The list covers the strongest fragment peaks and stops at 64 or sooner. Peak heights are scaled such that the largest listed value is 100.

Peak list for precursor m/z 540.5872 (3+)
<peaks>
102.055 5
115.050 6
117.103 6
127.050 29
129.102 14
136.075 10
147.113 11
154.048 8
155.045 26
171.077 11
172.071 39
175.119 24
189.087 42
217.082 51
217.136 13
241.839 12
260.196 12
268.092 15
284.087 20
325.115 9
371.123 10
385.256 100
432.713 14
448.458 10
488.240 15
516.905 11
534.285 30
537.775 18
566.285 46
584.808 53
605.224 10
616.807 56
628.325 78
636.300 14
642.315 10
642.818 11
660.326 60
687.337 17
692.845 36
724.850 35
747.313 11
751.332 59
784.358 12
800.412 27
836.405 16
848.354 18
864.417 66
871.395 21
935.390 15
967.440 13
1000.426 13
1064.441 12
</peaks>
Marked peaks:
102.06 → imm. E
155.05 → b2-NH3
172.07 → b2
175.12 → y1
284.09 → b3-NH3
371.12 → b4-NH3
385.26 → y3
488.24 → y8²⁺
534.29 → y10-CH4SO²⁺
537.78 → y9²⁺
566.29 → y10²⁺
584.81 → y11-CH4SO²⁺
616.81 → y11²⁺
628.33 → y12-CH4SO²⁺
660.33 → y12²⁺
692.85 → y13-CH4SO²⁺
724.85 → y13²⁺
Top candidate: GNESTGVM(ox)GDRDPLR (confidence 99%)
Chemical formula: C63H106N22O26S; Error: +1.7 ppm; Observed mass: 1618.740 Da

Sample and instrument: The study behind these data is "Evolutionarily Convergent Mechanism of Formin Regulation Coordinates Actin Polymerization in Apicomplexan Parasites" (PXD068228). Species sampled: Toxoplasma gondii ME49. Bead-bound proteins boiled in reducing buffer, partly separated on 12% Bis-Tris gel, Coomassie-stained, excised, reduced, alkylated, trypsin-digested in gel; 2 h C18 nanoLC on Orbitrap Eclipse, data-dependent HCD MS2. Sample details: strain: ME49; extract: in-gel tryptic digest. Proteins were cut into peptides with trypsin. Data were collected on Orbitrap Eclipse.